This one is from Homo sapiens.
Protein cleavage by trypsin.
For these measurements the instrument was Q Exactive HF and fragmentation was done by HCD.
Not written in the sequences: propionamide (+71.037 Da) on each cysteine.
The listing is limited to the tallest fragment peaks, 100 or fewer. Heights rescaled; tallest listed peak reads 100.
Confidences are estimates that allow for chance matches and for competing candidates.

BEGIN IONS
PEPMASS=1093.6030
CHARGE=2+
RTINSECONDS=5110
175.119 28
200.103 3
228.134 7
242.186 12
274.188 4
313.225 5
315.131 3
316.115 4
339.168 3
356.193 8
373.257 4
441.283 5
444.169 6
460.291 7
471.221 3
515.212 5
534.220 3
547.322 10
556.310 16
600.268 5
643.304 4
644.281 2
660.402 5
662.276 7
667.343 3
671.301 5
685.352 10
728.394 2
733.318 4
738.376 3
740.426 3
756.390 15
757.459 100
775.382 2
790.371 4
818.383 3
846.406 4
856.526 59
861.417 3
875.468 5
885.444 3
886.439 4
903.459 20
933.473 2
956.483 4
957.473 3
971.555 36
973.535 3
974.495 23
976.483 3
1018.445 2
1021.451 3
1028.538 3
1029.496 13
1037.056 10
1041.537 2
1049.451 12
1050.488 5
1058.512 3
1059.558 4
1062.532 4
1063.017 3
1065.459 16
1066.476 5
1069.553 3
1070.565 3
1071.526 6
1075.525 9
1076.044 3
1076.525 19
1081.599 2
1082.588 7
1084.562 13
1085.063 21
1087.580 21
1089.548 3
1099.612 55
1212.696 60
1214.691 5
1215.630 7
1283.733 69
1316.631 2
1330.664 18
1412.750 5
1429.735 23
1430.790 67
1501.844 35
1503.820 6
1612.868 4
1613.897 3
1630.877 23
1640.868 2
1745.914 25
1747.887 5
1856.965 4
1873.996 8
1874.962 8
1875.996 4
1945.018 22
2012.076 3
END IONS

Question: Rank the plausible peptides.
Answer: {"IKAQDEAFALQDVPLSSVVR": "99%"}

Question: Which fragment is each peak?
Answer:
- 175.12: y1
- 200.10: int(AQ)
- 242.19: b2
- 274.19: y2
- 313.23: b3
- 315.13: int(AQD)
- 316.12: int(DEA)
- 373.26: y3
- 441.28: b4
- 460.29: y4
- 547.32: y5
- 556.31: b5
- 660.40: y6
- 667.34: b6-H2O
- 685.35: b6
- 728.39: a7
- 738.38: b7-H2O
- 740.43: y7-NH3
- 756.39: b7
- 757.46: y7
- 856.53: y8
- 875.47: a8
- 885.44: b8-H2O
- 886.44: b8-NH3
- 903.46: b8
- 956.48: b9-H2O
- 957.47: b9-NH3
- 971.56: y9
- 974.50: b9
- 1028.54: y19-NH3++
- 1037.06: y19++
- 1081.60: y10-H2O
- 1082.59: y10-NH3
- 1087.58: b10
- 1099.61: y10
- 1212.70: y11
- 1215.63: b11
- 1283.73: y12
- 1330.66: b12
- 1429.74: b13
- 1430.79: y13
- 1501.84: y14
- 1612.87: y15-H2O
- 1630.88: y15
- 1745.91: y16
- 1945.02: y18
- 2012.08: b19